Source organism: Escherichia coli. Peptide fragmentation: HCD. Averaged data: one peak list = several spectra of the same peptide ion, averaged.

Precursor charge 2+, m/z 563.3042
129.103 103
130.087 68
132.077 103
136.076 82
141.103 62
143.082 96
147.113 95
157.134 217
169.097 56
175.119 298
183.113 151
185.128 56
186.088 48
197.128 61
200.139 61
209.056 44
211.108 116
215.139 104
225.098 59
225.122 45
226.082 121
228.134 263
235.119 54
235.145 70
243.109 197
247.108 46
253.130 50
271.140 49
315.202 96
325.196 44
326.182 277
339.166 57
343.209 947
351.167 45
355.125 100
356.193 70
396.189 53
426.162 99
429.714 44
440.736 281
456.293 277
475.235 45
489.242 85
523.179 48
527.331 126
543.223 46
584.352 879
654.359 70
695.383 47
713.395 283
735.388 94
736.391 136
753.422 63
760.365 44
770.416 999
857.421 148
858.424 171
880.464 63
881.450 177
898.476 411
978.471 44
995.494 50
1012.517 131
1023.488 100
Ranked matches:
* INQGEGAIPAR (firm, 99%)
Mods: none
Chemical formula: C47H80N16O16
Matched intensity: 69%
Bonds covered: 9 of 10
Protein: FKBP-type 22 kDa peptidyl-prolyl cis-trans isomerase (fklB, P0A9L3)
Taxon: Escherichia coli
Order not shown by the fragments: P9-A10
Annotation: {"internal-PA-CO": 141.103, "internal-AI-CO": 157.134, "internal-PA": 169.097, "y1": 175.119, "internal-AI": 185.128, "internal-QG": 186.088, "a2": 200.139, "b2-NH3": 211.108, "b2": 228.134, "internal-NQ": 243.109, "y3-H2O": 325.196, "y3-NH3": 326.182, "b3-NH3": 339.166, "y3": 343.209, "b3": 356.193, "b4-NH3": 396.189, "y9-H2O²⁺": 440.736, "y4": 456.293, "y5": 527.331, "y6": 584.352, "y7-H2O": 695.383, "y7": 713.395, "y8": 770.416, "y9-NH3": 881.450, "y9": 898.476, "y10-NH3": 995.494, "y10": 1012.517}